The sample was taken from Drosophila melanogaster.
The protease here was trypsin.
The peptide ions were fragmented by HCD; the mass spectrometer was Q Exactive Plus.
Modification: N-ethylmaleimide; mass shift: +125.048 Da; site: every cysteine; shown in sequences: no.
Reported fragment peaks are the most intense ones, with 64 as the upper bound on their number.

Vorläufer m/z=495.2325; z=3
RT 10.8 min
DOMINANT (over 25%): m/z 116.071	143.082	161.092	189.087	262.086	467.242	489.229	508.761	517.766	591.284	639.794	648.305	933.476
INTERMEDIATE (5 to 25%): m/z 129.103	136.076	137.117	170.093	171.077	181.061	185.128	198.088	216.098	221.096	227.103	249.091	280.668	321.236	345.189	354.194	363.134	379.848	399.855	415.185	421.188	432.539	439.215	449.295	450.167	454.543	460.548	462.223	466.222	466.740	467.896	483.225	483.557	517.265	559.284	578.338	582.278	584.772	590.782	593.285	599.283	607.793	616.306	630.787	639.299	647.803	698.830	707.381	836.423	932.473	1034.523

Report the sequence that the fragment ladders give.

The precursor ion at m/z 495.2325 carries charge 3+, so its neutral mass is 1482.676 Da.

From a start of water plus a proton (19.018), the y ions read from the C-terminal end:
y1 185.128: +166.110 = R(+10.01)
y2 321.236: +136.108 = K(+8.01)
y3 449.295: +128.059 = Q
y4 578.338: +129.043 = E
y5 707.381: +129.043 = E
y6 836.423: +129.042 = E
y7 933.476: +97.053 = P
y8 1034.523: +101.047 = T
Final y -> MH+: 449.16 = a gap that this step does not resolve

We read the b series from the N-terminus, starting from a proton (1.007):
b2 189.087: +188.080 = a gap that could be G + M, or S + T
b4 450.167: +261.080 = a gap that could be M(+15.99) + N

Partial sequence: {188.080}{261.080}TPEEEQK(+8)R(+10).

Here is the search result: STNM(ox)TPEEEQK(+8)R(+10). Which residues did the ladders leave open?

- ST: calculated 188.080, observed 188.080
- NM(ox): calculated 261.078, observed 261.080
The peptide's calculated mass is 1482.674 Da.

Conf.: 99%
Peak annotations:
mz,ion
161.092,a2
171.077,b2-H2O
185.128,y1
189.087,b2
198.088,internal-TN-H2O
216.098,internal-TN
221.096,internal-M(ox)T-CO
227.103,internal-PE
249.091,internal-M(ox)T
262.086,internal-NM(ox)
280.668,y4-H2O 2+
321.236,y2
345.189,y5-H2O 2+
354.194,y5 2+
363.134,internal-TNM(ox)
432.539,y10 3+
449.295,y3
450.167,b4
466.222,y11 3+
467.242,y7 2+
489.229,precursor-H2O 3+
508.761,y8-H2O 2+
517.766,y8 2+
559.284,y9-CH4SO 2+
578.338,y4
582.278,y9-H2O 2+
591.284,y9 2+
616.306,y10-CH4SO 2+
639.299,y10-H2O 2+
639.794,y10-NH3 2+
648.305,y10 2+
698.830,y11 2+
707.381,y5
836.423,y6
933.476,y7
1034.523,y8